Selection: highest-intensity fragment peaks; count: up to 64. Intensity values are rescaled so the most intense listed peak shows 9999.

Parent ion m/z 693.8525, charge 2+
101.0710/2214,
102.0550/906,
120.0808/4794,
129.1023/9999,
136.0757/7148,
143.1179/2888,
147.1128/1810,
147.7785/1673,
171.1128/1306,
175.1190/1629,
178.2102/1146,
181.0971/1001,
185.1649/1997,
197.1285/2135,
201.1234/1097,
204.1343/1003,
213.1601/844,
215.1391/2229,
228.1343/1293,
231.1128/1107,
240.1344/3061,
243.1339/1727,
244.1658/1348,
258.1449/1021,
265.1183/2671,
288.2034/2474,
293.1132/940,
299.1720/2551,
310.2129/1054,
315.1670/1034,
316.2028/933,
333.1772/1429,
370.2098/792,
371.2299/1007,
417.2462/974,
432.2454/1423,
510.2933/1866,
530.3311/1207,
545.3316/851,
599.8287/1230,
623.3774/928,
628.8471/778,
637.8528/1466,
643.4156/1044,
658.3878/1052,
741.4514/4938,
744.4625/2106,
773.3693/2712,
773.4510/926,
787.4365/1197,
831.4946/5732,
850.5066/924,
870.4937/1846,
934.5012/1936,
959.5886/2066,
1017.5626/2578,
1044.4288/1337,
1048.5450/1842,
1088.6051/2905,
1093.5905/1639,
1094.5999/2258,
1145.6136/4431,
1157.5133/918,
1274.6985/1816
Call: unidentified
Precursor neutral mass: 1385.690 Da

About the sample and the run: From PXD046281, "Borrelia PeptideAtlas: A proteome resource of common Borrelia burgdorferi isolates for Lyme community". Material from Borreliella burgdorferi was analysed. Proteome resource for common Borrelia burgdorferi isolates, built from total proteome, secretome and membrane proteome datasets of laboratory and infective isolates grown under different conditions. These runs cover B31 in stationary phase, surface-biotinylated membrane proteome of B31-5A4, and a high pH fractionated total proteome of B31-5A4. Conditions of this sample: run type: fraction series; strain: B31-5A4; extract: total proteome, high pH reversed-phase fractionation; fraction: fraction 1.